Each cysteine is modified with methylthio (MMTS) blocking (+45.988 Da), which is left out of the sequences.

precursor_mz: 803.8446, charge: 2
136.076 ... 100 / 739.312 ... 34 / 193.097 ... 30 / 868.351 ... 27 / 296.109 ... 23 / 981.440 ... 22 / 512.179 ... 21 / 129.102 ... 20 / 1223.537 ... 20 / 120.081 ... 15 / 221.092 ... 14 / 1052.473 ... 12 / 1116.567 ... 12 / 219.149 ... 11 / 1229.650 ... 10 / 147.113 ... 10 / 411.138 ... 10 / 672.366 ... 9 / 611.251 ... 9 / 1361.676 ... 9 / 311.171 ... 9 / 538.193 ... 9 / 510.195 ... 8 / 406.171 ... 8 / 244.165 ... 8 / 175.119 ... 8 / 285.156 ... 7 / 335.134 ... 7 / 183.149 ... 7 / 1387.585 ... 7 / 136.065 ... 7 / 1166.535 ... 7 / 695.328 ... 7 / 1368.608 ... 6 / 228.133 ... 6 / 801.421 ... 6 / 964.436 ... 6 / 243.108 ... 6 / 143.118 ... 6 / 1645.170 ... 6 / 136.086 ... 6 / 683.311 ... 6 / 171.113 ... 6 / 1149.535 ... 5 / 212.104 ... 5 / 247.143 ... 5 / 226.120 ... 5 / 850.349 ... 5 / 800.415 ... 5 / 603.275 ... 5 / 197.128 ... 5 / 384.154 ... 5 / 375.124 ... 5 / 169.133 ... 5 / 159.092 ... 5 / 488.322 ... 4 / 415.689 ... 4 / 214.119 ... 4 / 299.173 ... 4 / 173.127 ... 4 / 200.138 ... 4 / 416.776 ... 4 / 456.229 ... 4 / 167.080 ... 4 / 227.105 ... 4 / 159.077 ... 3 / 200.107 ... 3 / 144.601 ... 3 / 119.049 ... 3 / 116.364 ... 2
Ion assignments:
147.113: y1 +K
296.109: y2 +C
411.138: y3 +D
512.179: y4 +T
611.251: y5 +V
739.312: y7 +GA
868.351: y8 +E
981.440: y9 +L
1052.473: y10 +A
1223.537: y12 +GN
221.092: b2 +GY
384.154: b3 +Y
129.102: y1-H2O
850.349: y8-H2O
538.193: b5-NH3
193.097: a2
143.118: int. AV-CO
171.113: int. AV
228.133: int. GAV
243.108: int. GNA
299.173: int. NAL
335.134: int. YGN
406.171: int. YGNA
136.076: imm(Y)
Putative IDs:
1) GYYGNALEGAVTDCK (99%)
Mods: only the fixed ones
Formula: C68H103N17O24S2
Precursor mass error: -3.5 ppm
Share of listed intensity explained: 60%
From protein: LOW QUALITY PROTEIN: laminin subunit gamma-1 (LOC103508584, A0A3Q0IWC8)
Taxon: Diaphorina citri

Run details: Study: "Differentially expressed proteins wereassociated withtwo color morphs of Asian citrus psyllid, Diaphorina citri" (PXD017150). The sample was prepared from Diaphorina citri. Proteins were proteolysed with trypsin. The instrument was Q Exactive.